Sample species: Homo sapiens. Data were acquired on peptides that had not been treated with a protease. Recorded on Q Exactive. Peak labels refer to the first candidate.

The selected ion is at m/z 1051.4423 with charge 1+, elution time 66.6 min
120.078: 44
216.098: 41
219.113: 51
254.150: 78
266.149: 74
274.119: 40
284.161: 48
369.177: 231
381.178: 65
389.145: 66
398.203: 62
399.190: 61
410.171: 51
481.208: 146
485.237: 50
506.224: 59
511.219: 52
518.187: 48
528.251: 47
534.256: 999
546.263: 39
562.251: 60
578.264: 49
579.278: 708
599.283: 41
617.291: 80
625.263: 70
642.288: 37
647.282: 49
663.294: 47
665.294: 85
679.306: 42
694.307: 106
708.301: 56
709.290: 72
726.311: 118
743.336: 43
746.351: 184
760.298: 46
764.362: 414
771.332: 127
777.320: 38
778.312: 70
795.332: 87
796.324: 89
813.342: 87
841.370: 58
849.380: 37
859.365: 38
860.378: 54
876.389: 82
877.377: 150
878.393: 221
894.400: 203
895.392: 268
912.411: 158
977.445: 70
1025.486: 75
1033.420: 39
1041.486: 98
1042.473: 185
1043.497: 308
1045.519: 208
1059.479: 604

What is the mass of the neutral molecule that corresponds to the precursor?
1050.435 Da = 1 × (m/z − 1.00728).

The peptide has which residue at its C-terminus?
The residue is phenylalanine (F).

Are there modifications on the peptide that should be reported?
No reportable modification.

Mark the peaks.
534.256 [y5] | 663.294 [y6 +E] | 274.119 [b2 +SW] | 389.145 [b3 +D] | 518.187 [b4 +E] | 771.332 [b7 +PGV] | 743.336 [a7] | 1033.420 [prec-18]

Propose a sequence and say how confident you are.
{"SWDEPGVDF": "confident"}

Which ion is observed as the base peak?
m/z 534.256 is y5: the last 5 residues (PGVDF), charge 1+.

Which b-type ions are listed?
b2, b3, b4 and b7.

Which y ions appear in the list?
y5 and y6.

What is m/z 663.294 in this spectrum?
At m/z 663.294: y6, corresponding to the last 6 residues (EPGVDF), charge 1+.